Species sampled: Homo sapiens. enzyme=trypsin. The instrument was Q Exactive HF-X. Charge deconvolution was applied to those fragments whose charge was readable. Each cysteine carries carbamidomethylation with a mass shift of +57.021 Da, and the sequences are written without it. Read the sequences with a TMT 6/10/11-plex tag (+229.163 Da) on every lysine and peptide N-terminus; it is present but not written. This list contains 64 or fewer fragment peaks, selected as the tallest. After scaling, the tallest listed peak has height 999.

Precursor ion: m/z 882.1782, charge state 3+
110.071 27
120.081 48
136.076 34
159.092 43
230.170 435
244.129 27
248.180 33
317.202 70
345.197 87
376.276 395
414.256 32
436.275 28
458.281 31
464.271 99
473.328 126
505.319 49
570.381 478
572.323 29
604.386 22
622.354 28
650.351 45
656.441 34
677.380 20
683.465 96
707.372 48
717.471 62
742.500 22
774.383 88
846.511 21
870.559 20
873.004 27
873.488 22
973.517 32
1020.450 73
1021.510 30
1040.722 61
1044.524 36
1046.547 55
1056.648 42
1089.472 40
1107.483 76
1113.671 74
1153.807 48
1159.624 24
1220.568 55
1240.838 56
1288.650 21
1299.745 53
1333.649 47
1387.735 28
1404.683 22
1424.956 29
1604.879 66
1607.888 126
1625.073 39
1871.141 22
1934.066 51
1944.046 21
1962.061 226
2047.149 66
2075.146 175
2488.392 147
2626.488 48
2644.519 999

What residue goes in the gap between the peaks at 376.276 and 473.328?
The gap is 97.052, which matches proline (P), residue mass 97.053.

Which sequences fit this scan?
DLNSDMDSILASLKLPPK
P(correct): 0.99
Other possibilities: none close

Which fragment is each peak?
precursor 2644.519; y3 570.381; tag ion 230.170; y1 376.276; b14 1962.061; b15 2075.146; y2 473.328; y4 683.465; b5 774.383; b1 345.197; b8 1107.483; b7 1020.450; a1 317.202; a15 2047.149; y5 1040.722; y7 1240.838; b9 1220.568; a14 1934.066; y6 1153.807; b10 1333.649; b8-18 1089.472; y11 1625.073; y8^2 656.441; b2 458.281; y9 1424.956; b3 572.323; y13 1871.141; b11 1404.683; b14-18 1944.046; y12^2 870.559

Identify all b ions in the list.
b1, b2, b3, b5, b7, b8, b9, b10, b11, b14 and b15.